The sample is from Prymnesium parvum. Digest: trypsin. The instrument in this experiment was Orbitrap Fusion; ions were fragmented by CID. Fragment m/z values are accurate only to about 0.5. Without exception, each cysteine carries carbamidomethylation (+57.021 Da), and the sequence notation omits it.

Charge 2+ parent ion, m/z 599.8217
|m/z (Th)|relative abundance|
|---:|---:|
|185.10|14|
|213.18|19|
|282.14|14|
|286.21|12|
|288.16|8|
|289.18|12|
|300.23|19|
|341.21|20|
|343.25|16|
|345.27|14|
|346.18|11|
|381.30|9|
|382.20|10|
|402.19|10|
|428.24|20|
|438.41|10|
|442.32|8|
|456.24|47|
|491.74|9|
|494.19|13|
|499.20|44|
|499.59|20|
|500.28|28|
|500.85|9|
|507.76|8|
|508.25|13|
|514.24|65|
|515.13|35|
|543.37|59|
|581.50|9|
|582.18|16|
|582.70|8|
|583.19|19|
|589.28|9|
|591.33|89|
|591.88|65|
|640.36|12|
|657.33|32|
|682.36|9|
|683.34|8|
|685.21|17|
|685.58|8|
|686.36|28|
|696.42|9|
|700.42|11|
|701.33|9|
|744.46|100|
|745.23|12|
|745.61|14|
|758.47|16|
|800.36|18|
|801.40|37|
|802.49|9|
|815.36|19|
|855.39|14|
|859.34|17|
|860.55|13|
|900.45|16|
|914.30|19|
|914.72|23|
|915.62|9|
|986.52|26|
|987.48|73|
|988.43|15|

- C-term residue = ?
  That is arginine (R).

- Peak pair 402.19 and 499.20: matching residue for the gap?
  The interval measures 97.01 and matches proline (P), residue mass 97.05.

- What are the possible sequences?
  1) VLSVDGEPLGGR | 99%

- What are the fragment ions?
  289.18 y3; 402.19 y4; 499.20 y5; 685.58 y7; 343.25 y7^2; 800.36 y8; 986.52 y10; 213.18 b2; 300.23 b3; 514.24 b5; 700.42 b7; 282.14 b3-H2O; 381.30 b4-H2O; 682.36 b7-H2O; 185.10 a2

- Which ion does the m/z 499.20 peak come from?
  m/z 499.20 corresponds to y5, i.e. the last 5 residues (PLGGR), charge 1+.

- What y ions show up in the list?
  y3, y4, y5, y7, y8 and y10.

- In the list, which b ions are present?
  b2, b3, b5 and b7.